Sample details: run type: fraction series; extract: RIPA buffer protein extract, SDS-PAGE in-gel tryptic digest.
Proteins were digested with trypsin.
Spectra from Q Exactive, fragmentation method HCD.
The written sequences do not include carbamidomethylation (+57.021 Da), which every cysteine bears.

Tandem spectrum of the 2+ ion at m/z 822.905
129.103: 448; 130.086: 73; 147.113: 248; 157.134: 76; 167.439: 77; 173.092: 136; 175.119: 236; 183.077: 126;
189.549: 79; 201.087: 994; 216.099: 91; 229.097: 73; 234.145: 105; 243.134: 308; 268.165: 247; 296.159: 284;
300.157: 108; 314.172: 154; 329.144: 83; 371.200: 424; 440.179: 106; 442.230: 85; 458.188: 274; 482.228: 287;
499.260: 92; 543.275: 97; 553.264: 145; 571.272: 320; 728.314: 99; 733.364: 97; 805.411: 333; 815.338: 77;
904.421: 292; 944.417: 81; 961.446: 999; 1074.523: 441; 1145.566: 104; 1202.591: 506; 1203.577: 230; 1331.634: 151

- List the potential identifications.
  EAIEGAIGGNAYQHSK
Estimated probability: 99%

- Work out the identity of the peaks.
  129.103 is y1-H2O, 130.086 is y1-NH3, 147.113 is y1, 173.092 is a2, 183.077 is b2-H2O, 201.087 is b2, 234.145 is y2, 243.134 is internal IE, 296.159 is b3-H2O, 300.157 is internal IEG, 314.172 is b3, 371.200 is y3, 482.228 is b5-H2O, 499.260 is y4, 543.275 is a6, 553.264 is b6-H2O, 571.272 is b6, 733.364 is y6, 904.421 is y8, 944.417 is y9-NH3, 961.446 is y9, 1074.523 is y10, 1145.566 is y11, 1202.591 is y12, 1331.634 is y13